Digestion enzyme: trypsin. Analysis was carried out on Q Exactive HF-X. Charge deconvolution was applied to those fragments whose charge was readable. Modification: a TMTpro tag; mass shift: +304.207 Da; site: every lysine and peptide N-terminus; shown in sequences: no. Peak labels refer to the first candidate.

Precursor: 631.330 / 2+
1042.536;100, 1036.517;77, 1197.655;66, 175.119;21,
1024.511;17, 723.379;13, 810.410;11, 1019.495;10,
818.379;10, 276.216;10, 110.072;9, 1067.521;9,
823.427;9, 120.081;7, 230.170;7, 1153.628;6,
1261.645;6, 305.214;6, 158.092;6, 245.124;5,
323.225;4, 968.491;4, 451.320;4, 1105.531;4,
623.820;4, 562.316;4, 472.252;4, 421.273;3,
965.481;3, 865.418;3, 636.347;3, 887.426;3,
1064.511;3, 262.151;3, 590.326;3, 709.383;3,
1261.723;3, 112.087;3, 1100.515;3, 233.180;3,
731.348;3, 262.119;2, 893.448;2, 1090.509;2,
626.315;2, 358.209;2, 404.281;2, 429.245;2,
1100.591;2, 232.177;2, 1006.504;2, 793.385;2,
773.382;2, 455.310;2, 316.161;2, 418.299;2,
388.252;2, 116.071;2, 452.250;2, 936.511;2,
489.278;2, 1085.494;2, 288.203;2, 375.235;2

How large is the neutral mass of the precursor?
Neutral mass: 1260.645 Da; formula: (m/z − 1.00728) × 2.

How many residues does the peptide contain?
Its length is 8 residues.

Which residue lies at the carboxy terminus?
That is arginine (R).

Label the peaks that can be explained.
175.119 y1; 262.151 y2; 375.235 y3; 489.278 y4; 636.347 y5; 723.379 y6; 810.410 y7; 452.250 b1; 626.315 b3; 773.382 b4; 887.426 b5; 158.092 y1-NH3; 245.124 y2-NH3; 358.209 y3-NH3; 472.252 y4-NH3; 793.385 y7-NH3; 562.316 b3-CH4SO; 709.383 b4-CH4SO; 823.427 b5-CH4SO; 936.511 b6-CH4SO; 1261.645 prec; 112.087 imm R-NH3; 120.081 imm F; 305.214 tag ion

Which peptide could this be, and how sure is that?
- M[Oxidation]SSFNLSR: confident

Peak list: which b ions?
b1, b3, b4 and b5.

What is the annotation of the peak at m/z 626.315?
m/z 626.315 represents b3, namely the first 3 residues (MSS), charge 1+.

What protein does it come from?
Intermembrane lipid transfer protein VPS13C (VPS13C, Q709C8), residues 2857 to 2864.